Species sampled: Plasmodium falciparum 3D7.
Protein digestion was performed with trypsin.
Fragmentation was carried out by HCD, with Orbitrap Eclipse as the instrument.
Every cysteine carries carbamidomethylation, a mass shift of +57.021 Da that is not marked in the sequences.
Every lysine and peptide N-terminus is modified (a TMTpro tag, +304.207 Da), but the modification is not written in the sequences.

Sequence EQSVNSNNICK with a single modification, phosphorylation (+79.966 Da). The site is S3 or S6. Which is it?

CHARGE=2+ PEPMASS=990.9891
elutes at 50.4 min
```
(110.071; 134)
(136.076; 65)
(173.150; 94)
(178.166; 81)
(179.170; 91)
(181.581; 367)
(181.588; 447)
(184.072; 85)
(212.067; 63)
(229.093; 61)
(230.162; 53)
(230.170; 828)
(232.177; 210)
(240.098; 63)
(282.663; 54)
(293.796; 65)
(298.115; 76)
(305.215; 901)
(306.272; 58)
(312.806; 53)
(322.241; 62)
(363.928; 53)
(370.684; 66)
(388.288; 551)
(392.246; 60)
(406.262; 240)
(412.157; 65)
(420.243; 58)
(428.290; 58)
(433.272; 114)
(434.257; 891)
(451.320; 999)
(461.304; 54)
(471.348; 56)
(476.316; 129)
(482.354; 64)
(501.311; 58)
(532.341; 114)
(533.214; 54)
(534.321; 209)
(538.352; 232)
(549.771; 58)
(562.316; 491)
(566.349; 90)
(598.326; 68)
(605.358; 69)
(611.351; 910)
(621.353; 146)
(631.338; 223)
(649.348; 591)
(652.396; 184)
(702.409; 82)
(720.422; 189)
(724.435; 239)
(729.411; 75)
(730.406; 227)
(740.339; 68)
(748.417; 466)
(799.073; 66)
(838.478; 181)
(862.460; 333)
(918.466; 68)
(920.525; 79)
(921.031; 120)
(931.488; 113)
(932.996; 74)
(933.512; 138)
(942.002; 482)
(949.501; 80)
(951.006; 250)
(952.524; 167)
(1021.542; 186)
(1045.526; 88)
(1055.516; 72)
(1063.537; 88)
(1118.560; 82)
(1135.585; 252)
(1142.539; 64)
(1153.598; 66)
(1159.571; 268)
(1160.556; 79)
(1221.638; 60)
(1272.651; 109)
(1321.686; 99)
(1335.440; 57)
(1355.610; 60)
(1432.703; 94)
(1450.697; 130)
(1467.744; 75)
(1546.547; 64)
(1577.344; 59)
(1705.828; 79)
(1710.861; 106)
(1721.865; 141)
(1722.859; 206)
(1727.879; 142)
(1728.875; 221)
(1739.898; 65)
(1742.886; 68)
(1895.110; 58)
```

The site of modification is S6; the peptide is EQSVNS(+79.97)NNICK. S6 fits b3 at 649.348, b4 at 748.417 and b5 at 862.460; the alternative, S3, fails to.

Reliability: very strong, 99%
Interpreted peaks:
mz,ion
451.320,y1
611.351,y2
724.435,y3
838.478,y4
952.524,y5
434.257,b1
562.316,b2
649.348,b3
748.417,b4
862.460,b5
1021.542,y6-H3PO4
1135.585,y7-H3PO4
1321.686,y9-H3PO4
631.338,b3-H2O
730.406,b4-H2O
931.488,b6-H3PO4
1045.526,b7-H3PO4
1159.571,b8-H3PO4
1272.651,b9-H3PO4
406.262,a1
534.321,a2
621.353,a3
720.422,a4
942.002,p-H3PO4++
229.093,int(NN)
305.215,tag ion